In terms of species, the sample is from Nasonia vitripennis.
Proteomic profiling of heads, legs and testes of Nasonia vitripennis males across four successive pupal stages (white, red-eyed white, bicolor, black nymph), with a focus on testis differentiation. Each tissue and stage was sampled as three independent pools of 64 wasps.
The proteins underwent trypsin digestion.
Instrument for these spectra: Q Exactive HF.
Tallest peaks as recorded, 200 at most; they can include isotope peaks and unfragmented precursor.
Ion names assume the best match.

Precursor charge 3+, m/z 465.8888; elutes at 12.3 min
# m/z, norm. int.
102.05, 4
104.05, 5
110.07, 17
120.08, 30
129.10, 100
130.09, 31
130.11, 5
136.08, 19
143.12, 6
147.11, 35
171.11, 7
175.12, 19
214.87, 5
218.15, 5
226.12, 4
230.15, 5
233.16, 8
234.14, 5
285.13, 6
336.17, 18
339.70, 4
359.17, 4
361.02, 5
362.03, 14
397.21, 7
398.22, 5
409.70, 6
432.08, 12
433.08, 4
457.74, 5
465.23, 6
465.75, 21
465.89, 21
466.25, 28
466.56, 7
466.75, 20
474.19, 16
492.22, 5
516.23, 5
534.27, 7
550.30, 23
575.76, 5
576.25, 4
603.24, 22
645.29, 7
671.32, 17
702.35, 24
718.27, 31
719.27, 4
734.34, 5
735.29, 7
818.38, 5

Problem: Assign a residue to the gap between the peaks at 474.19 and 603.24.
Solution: Spacing 129.05 -> glutamate (E), residue mass 129.04.

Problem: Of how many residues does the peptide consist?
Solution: Peptide length = 12 residues.

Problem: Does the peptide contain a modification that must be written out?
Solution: No.

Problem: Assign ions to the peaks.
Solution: y1 147.11 | y2 218.15 | y5 550.30 | y6++ 339.70 | y7++ 397.21 | b3 359.17 | b4 474.19 | b5 603.24 | b6 718.27 | b9++ 516.23 | y1-H2O 129.10 | y1-NH3 130.09 | prec+++ 465.89 | Imm-E 102.05 | Imm-F 120.08 | y1-H2O iso1 130.11 | b6 iso1 719.27

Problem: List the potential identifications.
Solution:
* DRSDEDKANFAK (firm, 99%)

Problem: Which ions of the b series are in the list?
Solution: b3, b4, b5, b6 and b9.

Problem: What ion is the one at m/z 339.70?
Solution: That peak, m/z 339.70, is y6++: the last 6 residues (KANFAK), charge 2+.

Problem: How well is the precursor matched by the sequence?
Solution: We calculate m/z 465.8882, so the error is +1.4 ppm.